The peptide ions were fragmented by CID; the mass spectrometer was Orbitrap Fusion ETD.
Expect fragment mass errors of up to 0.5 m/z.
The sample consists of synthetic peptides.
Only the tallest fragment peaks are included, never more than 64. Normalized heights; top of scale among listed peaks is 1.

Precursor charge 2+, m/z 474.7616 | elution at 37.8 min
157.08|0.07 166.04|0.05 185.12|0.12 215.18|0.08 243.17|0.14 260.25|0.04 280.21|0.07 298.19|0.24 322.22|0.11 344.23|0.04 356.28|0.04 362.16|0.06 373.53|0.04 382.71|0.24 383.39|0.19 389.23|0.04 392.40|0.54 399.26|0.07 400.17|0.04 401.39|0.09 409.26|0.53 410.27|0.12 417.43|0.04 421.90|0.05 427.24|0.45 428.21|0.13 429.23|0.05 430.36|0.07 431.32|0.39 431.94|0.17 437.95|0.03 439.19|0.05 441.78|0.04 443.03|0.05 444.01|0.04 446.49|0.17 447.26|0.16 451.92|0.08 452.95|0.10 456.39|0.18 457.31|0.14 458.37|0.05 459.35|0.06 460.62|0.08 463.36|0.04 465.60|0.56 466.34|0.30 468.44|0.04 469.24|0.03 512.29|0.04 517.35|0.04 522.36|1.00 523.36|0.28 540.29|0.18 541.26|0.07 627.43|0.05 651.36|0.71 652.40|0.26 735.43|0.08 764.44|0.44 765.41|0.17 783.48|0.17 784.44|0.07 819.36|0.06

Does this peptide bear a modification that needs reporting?
No, nothing to report.

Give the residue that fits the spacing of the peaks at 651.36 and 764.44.
A gap of 113.08 fits leucine or isoleucine (L/I), residue mass 113.08.

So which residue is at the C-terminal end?
Phenylalanine [F].

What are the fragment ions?
166.04 (y1), 322.22 (y2), 409.26 (y3), 522.36 (y4), 651.36 (y5), 764.44 (y6), 382.71 (y6^2+), 431.32 (y7^2+), 185.12 (b2), 298.19 (b3), 427.24 (b4), 540.29 (b5), 627.43 (b6), 783.48 (b7), 392.40 (b7^2+), 280.21 (b3-H2O), 157.08 (a2), 399.26 (a4), 512.29 (a5), 465.60 (prec-H2O^2+), 410.27 (y3 iso1), 428.21 (b4 iso1), 523.36 (y4 iso1), 541.26 (b5 iso1), 652.40 (y5 iso1), 784.44 (b7 iso1)

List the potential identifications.
SPLEISRF (prob. 0.99)

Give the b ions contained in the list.
b2, b3, b4, b5, b6 and b7.